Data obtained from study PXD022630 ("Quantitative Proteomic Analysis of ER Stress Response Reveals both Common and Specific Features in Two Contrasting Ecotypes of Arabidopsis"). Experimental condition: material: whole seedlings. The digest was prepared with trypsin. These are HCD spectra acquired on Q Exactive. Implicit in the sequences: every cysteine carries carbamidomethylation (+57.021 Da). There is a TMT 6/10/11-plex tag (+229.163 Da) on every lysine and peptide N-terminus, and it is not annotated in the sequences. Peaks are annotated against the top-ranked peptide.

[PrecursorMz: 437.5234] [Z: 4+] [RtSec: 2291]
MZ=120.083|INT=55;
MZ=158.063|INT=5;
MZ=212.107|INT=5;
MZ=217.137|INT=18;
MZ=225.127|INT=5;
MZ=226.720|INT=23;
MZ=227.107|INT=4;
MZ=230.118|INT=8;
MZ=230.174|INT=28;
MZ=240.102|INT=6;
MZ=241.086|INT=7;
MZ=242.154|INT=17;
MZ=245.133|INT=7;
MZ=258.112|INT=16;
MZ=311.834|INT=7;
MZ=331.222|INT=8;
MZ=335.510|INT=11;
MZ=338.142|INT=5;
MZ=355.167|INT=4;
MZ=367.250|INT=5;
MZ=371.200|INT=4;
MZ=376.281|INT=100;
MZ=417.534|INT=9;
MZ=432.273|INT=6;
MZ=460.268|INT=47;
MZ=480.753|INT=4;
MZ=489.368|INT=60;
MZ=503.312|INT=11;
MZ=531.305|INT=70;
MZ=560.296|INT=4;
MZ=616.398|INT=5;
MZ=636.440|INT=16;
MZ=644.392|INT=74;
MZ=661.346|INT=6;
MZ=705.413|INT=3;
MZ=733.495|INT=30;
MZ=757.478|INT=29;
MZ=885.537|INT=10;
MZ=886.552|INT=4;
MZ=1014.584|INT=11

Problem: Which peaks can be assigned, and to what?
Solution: 376.281 -> y1 +K; 489.368 -> y2 +L; 636.440 -> y3 +F; 733.495 -> y4 +P; 367.250 -> y4^2; 331.222 -> b1 +T; 460.268 -> b2 +E; 531.305 -> b3 +A; 644.392 -> b4 +L; 757.478 -> b5 +L; 885.537 -> b6 +Q; 1014.584 -> b7 +E; 432.273 -> a2; 503.312 -> a3; 616.398 -> a4; 217.137 -> int(PF-28); 227.107 -> int(EP); 230.118 -> int(QE-28); 240.102 -> int(QE-18); 242.154 -> int(LQ); 245.133 -> int(PF); 258.112 -> int(QE); 355.167 -> int(QEP); 371.200 -> int(LQE); 120.083 -> immonium F; 230.174 -> tag ion; 886.552 -> b6 iso1

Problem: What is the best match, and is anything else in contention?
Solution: TEALLQEPFLK (confidence 0.99)

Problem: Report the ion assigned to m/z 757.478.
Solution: m/z 757.478 is b5: the first 5 residues (TEALL), charge 1+.